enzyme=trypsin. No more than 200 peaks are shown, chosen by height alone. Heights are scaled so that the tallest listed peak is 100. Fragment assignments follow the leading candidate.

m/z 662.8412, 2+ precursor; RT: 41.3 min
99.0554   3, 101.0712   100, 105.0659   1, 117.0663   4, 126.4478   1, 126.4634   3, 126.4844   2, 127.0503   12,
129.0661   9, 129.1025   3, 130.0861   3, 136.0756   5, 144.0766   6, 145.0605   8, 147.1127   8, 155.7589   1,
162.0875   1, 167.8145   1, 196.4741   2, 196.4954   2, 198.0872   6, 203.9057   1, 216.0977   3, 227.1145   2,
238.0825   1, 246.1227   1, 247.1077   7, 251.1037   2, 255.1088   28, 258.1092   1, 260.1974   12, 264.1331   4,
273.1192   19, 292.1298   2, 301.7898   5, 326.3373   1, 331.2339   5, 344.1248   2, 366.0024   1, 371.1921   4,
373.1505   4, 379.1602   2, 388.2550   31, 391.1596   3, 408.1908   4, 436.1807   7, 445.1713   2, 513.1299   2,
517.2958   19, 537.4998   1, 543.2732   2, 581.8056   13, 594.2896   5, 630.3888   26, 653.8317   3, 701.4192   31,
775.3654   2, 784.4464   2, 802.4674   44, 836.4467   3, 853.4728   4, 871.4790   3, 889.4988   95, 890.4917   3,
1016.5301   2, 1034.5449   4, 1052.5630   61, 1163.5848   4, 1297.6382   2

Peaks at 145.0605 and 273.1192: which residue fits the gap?
The residue matching the gap of 128.0587 is glutamine (Q), residue mass 128.0586.

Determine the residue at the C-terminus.
Lysine, K.

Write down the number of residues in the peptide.
The peptide has 13 residues.

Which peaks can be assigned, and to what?
147.1127 [y1 +K], 260.1974 [y2 +L], 331.2339 [y3 +A], 388.2550 [y4 +G], 517.2958 [y5 +E], 701.4192 [y7 +AL], 802.4674 [y8 +T], 889.4988 [y9 +S], 1052.5630 [y10 +Y], 145.0605 [b2 +GS], 273.1192 [b3 +Q], 436.1807 [b4 +Y], 129.1025 [y1-18], 130.0861 [y1-17], 1034.5449 [y10-18], 1163.5848 [y11-17], 581.8056 [y11-18(2+)], 127.0503 [b2-18], 255.1088 [b3-18], 117.0663 [a2], 408.1908 [a4], 653.8317 [parent-18(2+)], 129.0661 [GA internal], 198.0872 [SQ-18 internal], 216.0977 [SQ internal], 251.1037 [YS internal], 258.1092 [EGA internal], 264.1331 [QY-28 internal], 292.1298 [QY internal], 371.1921 [ALEG internal], 379.1602 [SQY internal], 101.0712 [Imm-Q], 136.0756 [Imm-Y]

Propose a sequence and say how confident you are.
GSQYSTALEGALK (very high)

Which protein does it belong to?
glutamine--fructose-6-phosphate transaminase (isomerizing) (SMACR_00314, A0A8S9A5X9), residues 565 to 577.